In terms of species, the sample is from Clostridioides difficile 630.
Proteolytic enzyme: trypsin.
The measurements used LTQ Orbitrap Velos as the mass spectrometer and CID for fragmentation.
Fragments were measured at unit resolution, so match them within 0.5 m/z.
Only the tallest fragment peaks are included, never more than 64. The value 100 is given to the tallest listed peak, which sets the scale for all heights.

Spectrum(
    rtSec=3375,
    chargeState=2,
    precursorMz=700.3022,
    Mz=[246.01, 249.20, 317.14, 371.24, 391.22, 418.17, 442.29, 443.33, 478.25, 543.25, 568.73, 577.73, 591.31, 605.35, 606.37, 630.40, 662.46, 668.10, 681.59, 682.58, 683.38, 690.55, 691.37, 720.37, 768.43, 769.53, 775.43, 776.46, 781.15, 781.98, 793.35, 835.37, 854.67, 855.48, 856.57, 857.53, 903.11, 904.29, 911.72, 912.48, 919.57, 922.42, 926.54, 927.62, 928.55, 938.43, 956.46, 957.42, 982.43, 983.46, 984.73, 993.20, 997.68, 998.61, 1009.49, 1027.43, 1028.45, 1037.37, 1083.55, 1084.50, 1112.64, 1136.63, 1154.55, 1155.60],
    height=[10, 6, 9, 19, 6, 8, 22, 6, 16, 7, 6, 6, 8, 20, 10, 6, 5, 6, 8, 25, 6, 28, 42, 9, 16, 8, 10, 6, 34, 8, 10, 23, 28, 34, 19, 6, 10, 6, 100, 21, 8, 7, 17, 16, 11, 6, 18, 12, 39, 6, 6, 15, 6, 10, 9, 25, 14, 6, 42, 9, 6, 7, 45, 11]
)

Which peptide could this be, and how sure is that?
NMATFDEIDMGR
Assignment confidence: near certain, 99%

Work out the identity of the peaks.
b2: 246.01
b3: 317.14
b4: 418.17
y4: 478.25
y10++: 577.73
y5: 591.31
prec-H2O++: 691.37
y6: 720.37
y7: 835.37
b8: 922.42
y8: 982.43
y8 iso1: 983.46
a9: 1009.49
b9: 1037.37
y9: 1083.55
y9 iso1: 1084.50
y10-H2O: 1136.63
y10: 1154.55
y10 iso1: 1155.60

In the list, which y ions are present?
y4, y5, y6, y7, y8, y9 and y10.